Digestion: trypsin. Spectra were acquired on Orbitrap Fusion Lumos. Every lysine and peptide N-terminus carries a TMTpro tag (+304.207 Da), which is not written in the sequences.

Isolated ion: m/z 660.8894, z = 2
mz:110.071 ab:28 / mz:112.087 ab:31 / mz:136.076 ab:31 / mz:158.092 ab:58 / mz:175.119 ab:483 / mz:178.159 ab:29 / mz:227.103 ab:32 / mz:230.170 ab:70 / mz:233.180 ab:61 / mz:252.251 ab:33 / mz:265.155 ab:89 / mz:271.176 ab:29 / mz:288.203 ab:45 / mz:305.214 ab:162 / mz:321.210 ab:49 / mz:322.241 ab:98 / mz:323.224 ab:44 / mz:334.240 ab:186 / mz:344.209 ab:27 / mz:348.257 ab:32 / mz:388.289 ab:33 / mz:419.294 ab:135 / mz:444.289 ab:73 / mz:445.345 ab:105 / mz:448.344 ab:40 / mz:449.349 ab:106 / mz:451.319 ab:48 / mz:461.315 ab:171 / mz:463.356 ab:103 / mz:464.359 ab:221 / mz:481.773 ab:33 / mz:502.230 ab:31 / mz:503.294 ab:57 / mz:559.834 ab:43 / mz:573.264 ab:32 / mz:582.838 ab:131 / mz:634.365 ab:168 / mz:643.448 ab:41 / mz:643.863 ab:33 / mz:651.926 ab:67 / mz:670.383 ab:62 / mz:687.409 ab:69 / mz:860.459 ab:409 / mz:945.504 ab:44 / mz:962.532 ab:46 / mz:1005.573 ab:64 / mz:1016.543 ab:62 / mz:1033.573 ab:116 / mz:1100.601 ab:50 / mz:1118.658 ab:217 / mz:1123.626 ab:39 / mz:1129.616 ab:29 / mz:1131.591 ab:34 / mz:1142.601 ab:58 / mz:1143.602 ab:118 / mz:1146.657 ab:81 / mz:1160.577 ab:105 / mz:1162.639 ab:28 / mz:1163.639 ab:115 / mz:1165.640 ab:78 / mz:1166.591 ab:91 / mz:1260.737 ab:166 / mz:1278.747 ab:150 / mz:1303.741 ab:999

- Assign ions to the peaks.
  112.09 -> R-NH3 immonium; 158.09 -> y1-NH3; 175.12 -> y1; 271.18 -> y2-NH3; 288.20 -> y2; 305.21 -> whole tag; 461.32 -> b1; 481.77 -> b5^2+; 502.23 -> internal PEFQ; 573.26 -> internal PEFQA; 634.37 -> y5; 670.38 -> b3-NH3; 687.41 -> b3; 860.46 -> y7; 945.50 -> b5-NH3; 962.53 -> b5; 1005.57 -> a6; 1016.54 -> b6-NH3; 1033.57 -> b6; 1118.66 -> a7; 1146.66 -> b7

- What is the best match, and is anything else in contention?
  * RPEFQALR: 0.95

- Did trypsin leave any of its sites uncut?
  Missed cleavages: none.

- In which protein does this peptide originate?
  Aminoacylase-1 (Acy1, Q99JW2), residues 161 to 168.

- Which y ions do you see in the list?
  y1, y2, y5 and y7.